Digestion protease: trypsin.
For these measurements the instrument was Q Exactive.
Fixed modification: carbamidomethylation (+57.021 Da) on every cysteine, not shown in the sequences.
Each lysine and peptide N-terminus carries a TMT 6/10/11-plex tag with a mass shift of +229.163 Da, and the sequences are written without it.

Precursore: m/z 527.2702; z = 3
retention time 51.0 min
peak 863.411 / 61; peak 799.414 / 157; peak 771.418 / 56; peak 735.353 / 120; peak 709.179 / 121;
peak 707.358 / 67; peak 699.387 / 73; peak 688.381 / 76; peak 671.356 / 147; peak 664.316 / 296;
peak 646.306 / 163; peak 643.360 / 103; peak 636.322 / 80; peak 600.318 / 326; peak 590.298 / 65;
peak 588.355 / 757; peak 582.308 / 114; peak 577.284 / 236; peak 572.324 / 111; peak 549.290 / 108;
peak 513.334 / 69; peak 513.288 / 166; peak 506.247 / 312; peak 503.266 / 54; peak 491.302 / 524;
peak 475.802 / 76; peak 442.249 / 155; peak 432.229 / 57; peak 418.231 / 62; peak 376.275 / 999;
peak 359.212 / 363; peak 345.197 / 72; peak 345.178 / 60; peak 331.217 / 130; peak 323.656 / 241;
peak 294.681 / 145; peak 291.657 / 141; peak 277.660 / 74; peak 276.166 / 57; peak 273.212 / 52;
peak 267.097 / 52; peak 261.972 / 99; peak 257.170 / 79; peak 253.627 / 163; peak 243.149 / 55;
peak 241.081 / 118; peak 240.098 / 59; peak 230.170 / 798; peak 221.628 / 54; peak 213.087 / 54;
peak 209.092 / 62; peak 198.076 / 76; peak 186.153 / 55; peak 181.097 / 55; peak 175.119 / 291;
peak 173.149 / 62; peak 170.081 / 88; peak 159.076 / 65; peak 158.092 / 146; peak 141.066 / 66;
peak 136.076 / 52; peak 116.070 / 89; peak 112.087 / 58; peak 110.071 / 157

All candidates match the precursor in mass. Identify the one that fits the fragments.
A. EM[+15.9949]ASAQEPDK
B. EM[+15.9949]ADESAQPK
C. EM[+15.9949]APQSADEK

A, namely EM[+15.9949]ASAQEPDK. Matched b and y ions per candidate: 10 for A, 4 for B and 4 for C.

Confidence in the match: 90%
Identified fragments:
internal-AS-H2O	141.066
internal-AS	159.076
internal-PD	213.087
whole tag	230.170
y3++	294.681
a1	331.217
b1	359.212
y1	376.275
b2-CH4SO	442.249
y2	491.302
b2	506.247
b3-CH4SO	513.288
a3	549.290
b3	577.284
y3	588.355
b4-CH4SO	600.318
a4	636.322
b4-H2O	646.306
b4	664.316
b5-CH4SO	671.356
y4-H2O	699.387
a5	707.358
b5	735.353
b6-CH4SO	799.414
b6	863.411